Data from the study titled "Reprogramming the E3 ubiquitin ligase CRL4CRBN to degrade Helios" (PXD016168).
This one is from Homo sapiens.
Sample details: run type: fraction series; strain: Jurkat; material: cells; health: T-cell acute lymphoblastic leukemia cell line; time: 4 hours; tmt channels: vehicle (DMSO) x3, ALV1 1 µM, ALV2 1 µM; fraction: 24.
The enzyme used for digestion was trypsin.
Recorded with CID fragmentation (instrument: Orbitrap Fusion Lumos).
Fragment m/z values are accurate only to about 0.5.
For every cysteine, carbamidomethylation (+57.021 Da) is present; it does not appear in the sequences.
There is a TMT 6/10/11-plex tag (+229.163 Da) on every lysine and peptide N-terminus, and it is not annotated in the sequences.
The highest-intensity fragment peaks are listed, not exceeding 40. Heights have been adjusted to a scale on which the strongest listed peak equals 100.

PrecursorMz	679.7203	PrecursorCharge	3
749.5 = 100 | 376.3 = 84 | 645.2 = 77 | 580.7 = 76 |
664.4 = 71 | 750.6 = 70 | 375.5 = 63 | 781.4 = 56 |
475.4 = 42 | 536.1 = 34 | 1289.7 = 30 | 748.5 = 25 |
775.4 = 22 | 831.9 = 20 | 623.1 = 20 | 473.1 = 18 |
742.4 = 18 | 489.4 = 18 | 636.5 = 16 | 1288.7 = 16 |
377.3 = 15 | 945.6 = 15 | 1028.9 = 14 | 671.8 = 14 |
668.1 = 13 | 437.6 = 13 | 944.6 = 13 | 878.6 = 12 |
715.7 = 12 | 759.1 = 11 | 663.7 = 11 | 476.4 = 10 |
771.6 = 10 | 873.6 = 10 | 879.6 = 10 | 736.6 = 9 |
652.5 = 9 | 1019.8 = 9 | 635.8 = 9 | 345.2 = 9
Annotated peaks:
376.3 → y1
489.4 → y2
652.5 → y3
749.5 → y4
375.5 → y4++
878.6 → y5
475.4 → y6++
873.6 → b6
944.6 → b7
473.1 → b7++
580.7 → b10++
1288.7 → b11
645.2 → b11++
831.9 → b14++
742.4 → b5-H2O
536.1 → b9-H2O++
377.3 → y1 M+1
Likeliest peptide: VLM(ox)GNIASGAEPYIK
ID confidence: very strong, 99%
Other candidates: none found
Elemental formula: C86[13C]8H155N19[15N]2O26S
Calculated monoisotopic mass: 2036.1382 Da
Precursor error: +0.4 ppm
Explained intensity: 57%
Bonds covered: 8 of 14
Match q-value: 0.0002
Source protein: Dedicator of cytokinesis protein 10 (DOCK10, Q96BY6)
Species: Homo sapiens
Order taken from the database: V1-I6, S8-G9